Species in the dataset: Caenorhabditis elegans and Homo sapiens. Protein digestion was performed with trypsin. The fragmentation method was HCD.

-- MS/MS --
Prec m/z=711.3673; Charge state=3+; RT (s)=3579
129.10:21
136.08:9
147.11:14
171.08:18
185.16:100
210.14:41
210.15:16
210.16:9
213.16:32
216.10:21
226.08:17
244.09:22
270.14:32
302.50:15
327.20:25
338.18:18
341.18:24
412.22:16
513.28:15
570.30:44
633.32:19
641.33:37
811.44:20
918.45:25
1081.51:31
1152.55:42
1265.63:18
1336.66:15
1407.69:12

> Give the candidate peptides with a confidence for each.
VINEPTAAALAYGLDKDAGDK
ID confidence: very high
Next best: -

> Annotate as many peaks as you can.
a2: 185.16
y11: 1152.55
b2: 213.16
internal PTA: 270.14
y10: 1081.51
y9: 918.45
b3: 327.20
internal PTAA: 341.18
internal NE: 244.09
internal NE-CO: 216.10
y1-H2O: 129.10
y6: 633.32
y12: 1265.63
internal NE-H2O: 226.08
internal PTAAA: 412.22
y13: 1336.66
y1: 147.11
y14: 1407.69
imm. Y: 136.08